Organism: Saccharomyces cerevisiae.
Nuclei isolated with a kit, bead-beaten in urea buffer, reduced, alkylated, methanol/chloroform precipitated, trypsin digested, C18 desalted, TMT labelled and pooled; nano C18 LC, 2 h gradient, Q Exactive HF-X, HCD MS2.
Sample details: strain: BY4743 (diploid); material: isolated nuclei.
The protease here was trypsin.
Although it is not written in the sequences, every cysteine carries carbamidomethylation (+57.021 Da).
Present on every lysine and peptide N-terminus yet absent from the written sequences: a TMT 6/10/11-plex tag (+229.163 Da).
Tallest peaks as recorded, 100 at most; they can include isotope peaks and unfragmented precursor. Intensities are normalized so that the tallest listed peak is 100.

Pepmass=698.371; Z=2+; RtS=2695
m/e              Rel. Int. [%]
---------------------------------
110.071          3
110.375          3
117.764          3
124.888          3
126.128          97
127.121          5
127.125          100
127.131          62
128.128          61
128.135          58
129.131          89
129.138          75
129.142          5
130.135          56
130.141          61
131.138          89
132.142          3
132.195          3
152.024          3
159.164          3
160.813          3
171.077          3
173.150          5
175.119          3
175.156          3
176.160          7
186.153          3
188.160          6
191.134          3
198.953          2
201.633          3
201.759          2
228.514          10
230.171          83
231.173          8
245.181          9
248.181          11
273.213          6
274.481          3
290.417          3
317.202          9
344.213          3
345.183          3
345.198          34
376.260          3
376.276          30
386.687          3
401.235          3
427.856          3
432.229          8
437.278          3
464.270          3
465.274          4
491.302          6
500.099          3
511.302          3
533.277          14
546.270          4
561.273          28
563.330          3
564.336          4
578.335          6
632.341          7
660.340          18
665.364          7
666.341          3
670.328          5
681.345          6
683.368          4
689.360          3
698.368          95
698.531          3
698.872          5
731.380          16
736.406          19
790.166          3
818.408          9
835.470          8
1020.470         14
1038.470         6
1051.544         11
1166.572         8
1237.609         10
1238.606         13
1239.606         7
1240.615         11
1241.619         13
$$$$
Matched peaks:
* 126.128 = reporter ion
* 127.121 = reporter ion
* 127.125 = reporter ion
* 127.131 = reporter ion
* 128.128 = reporter ion
* 128.135 = reporter ion
* 129.131 = reporter ion
* 129.138 = reporter ion
* 129.142 = reporter ion
* 130.135 = reporter ion
* 130.141 = reporter ion
* 131.138 = reporter ion
* 132.142 = reporter ion iso1
* 230.171 = cleaved tag
* 231.173 = cleaved tag iso1
* 317.202 = a(1)
* 345.198 = b(1)
* 376.276 = y(1)
* 432.229 = b(2)
* 491.302 = y(2)
* 533.277 = a(3)
* 561.273 = b(3)
* 578.335 = y(3)
* 660.340 = b(4)
* 665.364 = y(4)
* 689.360 = precursor-H2O 2+
* 698.368 = precursor 2+
* 698.872 = precursor 2+ iso1
* 731.380 = b(5)
* 736.406 = y(5)
* 818.408 = b(6)
* 835.470 = y(6)
* 1020.470 = b(8)
* 1051.544 = y(8)
Proposed sequence: DSEVASSDK (high)
Formula: C52[13C]8H100N12[15N]2O23
Intensity explained: 83%
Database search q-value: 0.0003